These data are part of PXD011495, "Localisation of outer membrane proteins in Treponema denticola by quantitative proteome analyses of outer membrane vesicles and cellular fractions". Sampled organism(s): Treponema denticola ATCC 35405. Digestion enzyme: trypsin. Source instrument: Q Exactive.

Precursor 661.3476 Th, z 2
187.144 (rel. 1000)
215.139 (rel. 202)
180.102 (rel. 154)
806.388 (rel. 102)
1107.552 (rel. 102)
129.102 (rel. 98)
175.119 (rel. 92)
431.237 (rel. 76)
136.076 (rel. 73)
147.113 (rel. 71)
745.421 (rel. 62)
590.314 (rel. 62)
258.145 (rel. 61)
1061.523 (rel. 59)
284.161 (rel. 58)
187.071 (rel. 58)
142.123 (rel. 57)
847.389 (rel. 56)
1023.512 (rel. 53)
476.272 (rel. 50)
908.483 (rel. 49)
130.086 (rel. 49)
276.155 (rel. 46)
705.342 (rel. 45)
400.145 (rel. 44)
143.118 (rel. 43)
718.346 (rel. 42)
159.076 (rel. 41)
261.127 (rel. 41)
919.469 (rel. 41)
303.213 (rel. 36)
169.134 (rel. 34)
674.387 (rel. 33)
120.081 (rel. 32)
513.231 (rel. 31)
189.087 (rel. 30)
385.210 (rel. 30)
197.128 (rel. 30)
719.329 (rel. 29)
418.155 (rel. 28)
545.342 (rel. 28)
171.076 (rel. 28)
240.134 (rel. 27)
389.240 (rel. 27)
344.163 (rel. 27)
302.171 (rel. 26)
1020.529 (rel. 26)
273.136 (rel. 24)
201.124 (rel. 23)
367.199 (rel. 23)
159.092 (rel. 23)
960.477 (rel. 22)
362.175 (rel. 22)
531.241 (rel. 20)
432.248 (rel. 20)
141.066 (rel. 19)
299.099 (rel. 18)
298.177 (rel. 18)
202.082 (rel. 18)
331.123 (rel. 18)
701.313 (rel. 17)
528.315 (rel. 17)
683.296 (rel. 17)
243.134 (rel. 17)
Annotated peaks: 147.113 y1 +K, 276.155 y2 +E, 389.240 y3 +I, 476.272 y4 +S, 590.314 y5 +N, 705.342 y6 +D, 806.388 y7 +T, 919.469 y8 +L, 1020.529 y9 +T, 1107.552 y10 +S, 215.139 b2 +TI, 302.171 b3 +S, 129.102 y1-H2O, 130.086 y1-NH3, 258.145 y2-H2O, 197.128 b2-H2O, 284.161 b3-H2O, 385.210 b4-H2O, 187.144 a2, 171.076 int ST-H2O, 189.087 int ST, 201.124 int IS, 202.082 int NS, 243.134 int IE, 331.123 int TDN, 418.155 int TDNS
Likeliest peptide: TISTLTDNSIEK (confidence 99%)
PTMs: none | Theoretical neutral mass: 1320.6773 Da | Error: +2.5 ppm | Share of listed intensity explained: 60% | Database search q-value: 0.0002 | Protein: TPM domain-containing protein (TDE_2483, Q73JS7) | Residues the ladder does not order: T1-I2